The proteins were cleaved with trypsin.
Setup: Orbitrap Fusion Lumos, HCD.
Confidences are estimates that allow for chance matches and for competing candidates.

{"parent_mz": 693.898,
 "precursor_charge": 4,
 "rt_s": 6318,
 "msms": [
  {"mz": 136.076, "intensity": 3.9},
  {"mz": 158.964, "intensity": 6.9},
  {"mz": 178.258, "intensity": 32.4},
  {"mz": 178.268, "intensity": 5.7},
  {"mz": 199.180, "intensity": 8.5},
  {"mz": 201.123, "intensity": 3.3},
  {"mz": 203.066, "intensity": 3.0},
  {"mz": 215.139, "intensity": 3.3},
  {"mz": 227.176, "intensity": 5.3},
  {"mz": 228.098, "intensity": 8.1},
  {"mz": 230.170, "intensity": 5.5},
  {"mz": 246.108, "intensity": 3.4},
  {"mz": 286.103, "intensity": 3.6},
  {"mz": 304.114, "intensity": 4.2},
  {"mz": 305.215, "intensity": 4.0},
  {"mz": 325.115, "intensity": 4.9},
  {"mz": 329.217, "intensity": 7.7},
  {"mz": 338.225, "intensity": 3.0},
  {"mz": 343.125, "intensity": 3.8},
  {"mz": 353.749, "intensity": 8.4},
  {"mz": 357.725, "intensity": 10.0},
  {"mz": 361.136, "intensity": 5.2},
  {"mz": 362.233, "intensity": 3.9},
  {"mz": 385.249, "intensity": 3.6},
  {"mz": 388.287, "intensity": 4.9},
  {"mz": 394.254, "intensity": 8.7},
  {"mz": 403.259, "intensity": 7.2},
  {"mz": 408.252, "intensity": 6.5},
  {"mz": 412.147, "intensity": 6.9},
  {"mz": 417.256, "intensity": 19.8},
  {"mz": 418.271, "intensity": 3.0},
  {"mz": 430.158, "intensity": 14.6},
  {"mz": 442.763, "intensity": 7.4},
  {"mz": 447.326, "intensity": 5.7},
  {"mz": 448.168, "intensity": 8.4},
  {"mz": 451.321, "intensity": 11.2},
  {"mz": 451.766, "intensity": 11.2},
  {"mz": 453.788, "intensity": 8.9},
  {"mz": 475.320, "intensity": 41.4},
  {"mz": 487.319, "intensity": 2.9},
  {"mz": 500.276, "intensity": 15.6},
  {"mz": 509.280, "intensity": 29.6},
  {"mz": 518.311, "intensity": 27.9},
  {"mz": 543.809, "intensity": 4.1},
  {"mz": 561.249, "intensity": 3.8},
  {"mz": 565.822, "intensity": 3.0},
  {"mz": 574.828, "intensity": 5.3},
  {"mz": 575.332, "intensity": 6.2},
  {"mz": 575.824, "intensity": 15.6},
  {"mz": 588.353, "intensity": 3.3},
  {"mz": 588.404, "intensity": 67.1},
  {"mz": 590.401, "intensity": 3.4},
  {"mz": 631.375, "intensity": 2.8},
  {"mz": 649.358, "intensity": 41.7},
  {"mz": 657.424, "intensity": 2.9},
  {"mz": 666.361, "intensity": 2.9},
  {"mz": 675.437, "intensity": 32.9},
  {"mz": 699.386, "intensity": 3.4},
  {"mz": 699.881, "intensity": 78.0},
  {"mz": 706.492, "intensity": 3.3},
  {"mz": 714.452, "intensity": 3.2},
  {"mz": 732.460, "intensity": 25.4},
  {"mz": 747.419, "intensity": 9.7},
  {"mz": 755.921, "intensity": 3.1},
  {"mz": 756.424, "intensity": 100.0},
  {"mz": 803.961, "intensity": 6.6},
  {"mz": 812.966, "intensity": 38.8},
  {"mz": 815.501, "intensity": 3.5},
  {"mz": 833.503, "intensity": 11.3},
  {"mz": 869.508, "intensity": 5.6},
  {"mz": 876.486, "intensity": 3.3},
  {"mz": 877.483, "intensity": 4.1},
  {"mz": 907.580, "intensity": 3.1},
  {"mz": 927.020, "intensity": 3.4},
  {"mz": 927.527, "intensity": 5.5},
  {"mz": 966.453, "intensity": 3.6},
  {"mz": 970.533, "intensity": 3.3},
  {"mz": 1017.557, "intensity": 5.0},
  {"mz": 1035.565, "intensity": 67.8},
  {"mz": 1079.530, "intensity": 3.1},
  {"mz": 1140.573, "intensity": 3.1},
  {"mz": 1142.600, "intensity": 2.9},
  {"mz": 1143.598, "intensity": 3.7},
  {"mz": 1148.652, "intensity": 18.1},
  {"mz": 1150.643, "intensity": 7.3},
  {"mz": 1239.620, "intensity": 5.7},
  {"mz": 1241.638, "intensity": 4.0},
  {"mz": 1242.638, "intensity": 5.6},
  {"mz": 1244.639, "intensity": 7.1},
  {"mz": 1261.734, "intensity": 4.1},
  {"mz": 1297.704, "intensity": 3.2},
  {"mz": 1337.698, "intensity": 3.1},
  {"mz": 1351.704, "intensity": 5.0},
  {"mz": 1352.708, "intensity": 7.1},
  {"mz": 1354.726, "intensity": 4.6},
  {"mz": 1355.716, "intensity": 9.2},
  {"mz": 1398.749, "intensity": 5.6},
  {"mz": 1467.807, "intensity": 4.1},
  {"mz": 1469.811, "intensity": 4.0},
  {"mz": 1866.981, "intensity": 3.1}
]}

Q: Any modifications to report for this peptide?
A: Reportable modification: yes; a TMTpro tag on the N-terminus and a TMTpro tag on K20.

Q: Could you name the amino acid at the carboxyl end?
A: That is lysine (K).

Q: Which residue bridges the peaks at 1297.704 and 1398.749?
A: The step is 101.045; threonine (T) has residue mass 101.048 and matches it.

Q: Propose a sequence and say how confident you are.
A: (+304.21)-GILSGTSDLLLTFDEAEVRK(+304.21)
Match probability: 99%

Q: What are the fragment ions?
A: 199.180 is int(IL-CO), 201.123 is int(LS), 203.066 is int(SD), 215.139 is int(LT), 227.176 is int(IL), 228.098 is int(SGT-H2O), 246.108 is int(SGT), 286.103 is int(TSD-H2O), 304.114 is int(TSD), 305.215 is tag ion, 353.749 is y3 2+, 361.136 is int(GTSD), 362.233 is b1, 418.271 is y4 2+, 447.326 is a2, 451.321 is y1, 453.788 is y5 2+, 475.320 is b2, 518.311 is y6 2+, 575.824 is y7 2+, 588.404 is b3, 590.401 is y2-NH3, 649.358 is y8 2+, 657.424 is b4-H2O, 675.437 is b4, 699.881 is y9 2+, 706.492 is y3, 714.452 is b5-H2O, 732.460 is b5, 747.419 is y10-H2O 2+, 756.424 is y10 2+, 803.961 is y11-H2O 2+, 812.966 is y11 2+, 815.501 is b6-H2O, 833.503 is b6, 869.508 is y12 2+, 927.020 is y13 2+, 927.527 is y13 2+ M+1, 970.533 is y14 2+, 1017.557 is b8-H2O, 1035.565 is b8, 1148.652 is b9, 1150.643 is y7, 1261.734 is b10, 1297.704 is y8, 1398.749 is y9, 1866.981 is b15